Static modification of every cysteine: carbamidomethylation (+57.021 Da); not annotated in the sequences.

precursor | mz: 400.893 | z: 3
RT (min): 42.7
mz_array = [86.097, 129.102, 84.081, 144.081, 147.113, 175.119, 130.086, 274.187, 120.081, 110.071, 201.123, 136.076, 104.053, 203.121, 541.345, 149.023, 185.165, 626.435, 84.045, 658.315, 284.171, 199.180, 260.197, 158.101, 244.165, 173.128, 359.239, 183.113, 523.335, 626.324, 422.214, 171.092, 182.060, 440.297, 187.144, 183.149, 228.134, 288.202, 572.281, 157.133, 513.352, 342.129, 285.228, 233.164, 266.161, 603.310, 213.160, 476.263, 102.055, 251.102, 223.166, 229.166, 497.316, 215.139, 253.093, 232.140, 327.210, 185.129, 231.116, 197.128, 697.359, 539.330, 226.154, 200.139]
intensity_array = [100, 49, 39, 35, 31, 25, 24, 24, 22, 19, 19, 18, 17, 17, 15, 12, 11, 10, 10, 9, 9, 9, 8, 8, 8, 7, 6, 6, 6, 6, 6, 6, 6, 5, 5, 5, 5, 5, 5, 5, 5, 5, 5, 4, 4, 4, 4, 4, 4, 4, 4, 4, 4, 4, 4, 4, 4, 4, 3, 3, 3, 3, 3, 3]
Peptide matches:
* VKPEDQMLLK (confidence 90%)
Elemental formula: C53H93N13O16S; Bond coverage: 4 of 9; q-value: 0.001; Neutral mass: 1199.657 Da; Order not shown by the fragments: V1-Q6
Marked peaks: immonium L/I at 86.097; y1-H2O at 129.102; immonium K-NH3 at 84.081; y1 at 147.113; y1-NH3 at 130.086; immonium M at 104.053; immonium E-H2O at 84.045; y2 at 260.197; y3^2+ at 187.144; internal PED at 342.129; immonium E at 102.055; b6 at 697.359

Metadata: The biological material was derived from Schistosoma mansoni. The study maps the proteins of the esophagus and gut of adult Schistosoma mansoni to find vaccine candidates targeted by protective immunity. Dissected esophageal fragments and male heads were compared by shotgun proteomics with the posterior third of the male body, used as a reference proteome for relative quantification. Enzyme: trypsin.